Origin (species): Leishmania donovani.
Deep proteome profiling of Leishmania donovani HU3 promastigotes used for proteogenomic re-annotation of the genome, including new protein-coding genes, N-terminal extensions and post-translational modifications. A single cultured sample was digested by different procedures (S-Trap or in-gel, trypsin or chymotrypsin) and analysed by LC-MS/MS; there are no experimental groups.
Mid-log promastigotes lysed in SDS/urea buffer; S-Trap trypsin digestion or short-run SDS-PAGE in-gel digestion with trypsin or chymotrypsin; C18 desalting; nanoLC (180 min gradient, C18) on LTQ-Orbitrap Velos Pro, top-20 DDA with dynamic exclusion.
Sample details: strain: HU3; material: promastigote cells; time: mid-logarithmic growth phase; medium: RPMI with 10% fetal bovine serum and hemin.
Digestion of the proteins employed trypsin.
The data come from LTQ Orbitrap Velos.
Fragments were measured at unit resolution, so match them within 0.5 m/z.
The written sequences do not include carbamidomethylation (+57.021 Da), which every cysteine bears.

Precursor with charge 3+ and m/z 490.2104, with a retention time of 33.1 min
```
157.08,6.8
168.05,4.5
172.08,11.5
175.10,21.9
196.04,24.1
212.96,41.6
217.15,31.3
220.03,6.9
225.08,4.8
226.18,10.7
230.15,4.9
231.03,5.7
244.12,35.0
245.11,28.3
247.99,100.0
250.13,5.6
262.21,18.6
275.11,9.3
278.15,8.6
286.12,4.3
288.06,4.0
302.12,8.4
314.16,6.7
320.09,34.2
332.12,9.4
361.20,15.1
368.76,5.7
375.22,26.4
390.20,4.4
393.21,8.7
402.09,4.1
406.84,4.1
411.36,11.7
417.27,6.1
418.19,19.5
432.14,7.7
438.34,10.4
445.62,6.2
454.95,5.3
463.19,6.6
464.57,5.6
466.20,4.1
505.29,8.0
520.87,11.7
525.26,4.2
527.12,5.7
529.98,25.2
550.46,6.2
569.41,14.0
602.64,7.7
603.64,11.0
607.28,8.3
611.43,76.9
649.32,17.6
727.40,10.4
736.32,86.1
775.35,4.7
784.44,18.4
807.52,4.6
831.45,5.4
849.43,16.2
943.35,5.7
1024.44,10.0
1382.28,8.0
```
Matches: {"SCYNCGGTGHLSR": "confident, 99%"}
Modifications: only the fixed ones
Calculated mass: 1467.5983 Da
Share of listed intensity explained: 40%
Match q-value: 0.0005
Observed mass: 1467.609 Da
What each peak is: [(175.10, "y1"), (262.21, "y2"), (375.22, "y3"), (569.41, "y5"), (727.40, "y7"), (784.44, "y8"), (529.98, "y10(2+)"), (611.43, "y11(2+)"), (247.99, "b2"), (525.26, "b4"), (157.08, "y1-H2O"), (244.12, "y2-H2O"), (520.87, "y10-H2O(2+)"), (230.15, "b2-H2O"), (220.03, "a2")]